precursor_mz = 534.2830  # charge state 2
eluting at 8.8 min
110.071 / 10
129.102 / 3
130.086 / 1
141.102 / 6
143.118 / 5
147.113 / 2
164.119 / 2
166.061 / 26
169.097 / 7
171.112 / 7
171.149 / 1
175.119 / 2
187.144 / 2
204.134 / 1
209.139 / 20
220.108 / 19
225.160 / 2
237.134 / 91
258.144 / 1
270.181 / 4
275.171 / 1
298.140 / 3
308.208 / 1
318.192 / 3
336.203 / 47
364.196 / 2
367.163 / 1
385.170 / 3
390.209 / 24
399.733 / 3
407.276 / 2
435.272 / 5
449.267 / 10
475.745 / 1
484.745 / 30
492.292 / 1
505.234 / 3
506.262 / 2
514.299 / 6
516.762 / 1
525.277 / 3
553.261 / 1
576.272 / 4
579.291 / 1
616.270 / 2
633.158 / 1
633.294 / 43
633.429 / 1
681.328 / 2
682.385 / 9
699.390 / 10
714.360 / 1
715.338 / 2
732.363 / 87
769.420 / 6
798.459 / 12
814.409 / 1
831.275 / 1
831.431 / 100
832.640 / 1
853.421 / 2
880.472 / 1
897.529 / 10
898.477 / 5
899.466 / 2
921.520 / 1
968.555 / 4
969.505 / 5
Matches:
  VHVVGADGTGR (secure, 99%)
Theoretical neutral mass: 1066.5520 Da | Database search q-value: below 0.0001 | Neutral mass: 1066.551 Da | Order taken from the database: G8-G10
Labelled peaks:
110.071 imm. H
175.119 y1
209.139 a2
237.134 b2
308.208 a3
318.192 b3-H2O
336.203 b3
390.209 y4
407.276 a4
435.272 b4
475.745 y10-H2O++
484.745 y10++
492.292 b5
505.234 y5
525.277 precursor-H2O++
576.272 y6
616.270 y7-NH3
633.294 y7
715.338 y8-NH3
732.363 y8
814.409 y9-NH3
831.431 y9
Likely co-fragmented peptide: VAVVGRPNAGK (2+, m/z 534.32): y1 147.113, b2 171.112, y2 204.134, b3 270.181, y3 275.171, y7 699.390, y8 798.459, y9 897.529, b10 921.520

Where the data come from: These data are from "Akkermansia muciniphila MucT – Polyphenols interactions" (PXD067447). The biological source of the sample is Akkermansia muciniphila ATCC BAA-835. Experimental condition: strain: MucT (ATCC BAA-835); material: cells; medium: basal medium; treatment: vehicle control; time: 21 h. Digestion: trypsin. MS2 spectra: HCD, acquired on Orbitrap Exploris 480.